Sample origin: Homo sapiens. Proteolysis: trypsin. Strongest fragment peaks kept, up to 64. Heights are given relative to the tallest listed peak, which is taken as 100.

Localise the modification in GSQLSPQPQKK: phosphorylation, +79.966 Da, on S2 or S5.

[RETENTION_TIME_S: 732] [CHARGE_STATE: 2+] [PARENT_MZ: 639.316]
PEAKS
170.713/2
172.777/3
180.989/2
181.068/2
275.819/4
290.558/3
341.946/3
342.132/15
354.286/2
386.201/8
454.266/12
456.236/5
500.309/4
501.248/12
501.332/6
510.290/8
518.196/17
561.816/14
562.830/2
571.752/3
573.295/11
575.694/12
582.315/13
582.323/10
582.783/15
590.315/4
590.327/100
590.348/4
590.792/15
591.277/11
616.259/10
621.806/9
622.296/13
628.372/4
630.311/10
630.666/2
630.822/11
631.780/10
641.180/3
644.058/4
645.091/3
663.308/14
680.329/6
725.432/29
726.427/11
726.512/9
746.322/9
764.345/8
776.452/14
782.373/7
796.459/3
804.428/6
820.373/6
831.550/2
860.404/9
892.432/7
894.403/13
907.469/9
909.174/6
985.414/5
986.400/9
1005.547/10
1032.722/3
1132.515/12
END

S5 is the site: GSQLS(+79.97)PQPQKK. The assignment to S5 agrees with b4 at 386.201 and y7 at 892.432, while the assignment to S2 does not.

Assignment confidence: very high
Annotated peaks:
m/z 590.327: prec-H3PO4^2
m/z 725.432: y6
m/z 561.816: y10-H3PO4^2
m/z 454.266: y8-H3PO4^2
m/z 630.311: prec-H2O^2
m/z 986.400: b9-NH3
m/z 386.201: b4
m/z 892.432: y7
m/z 680.329: b7-H3PO4
m/z 985.414: b9-H2O
m/z 628.372: y5
m/z 500.309: y4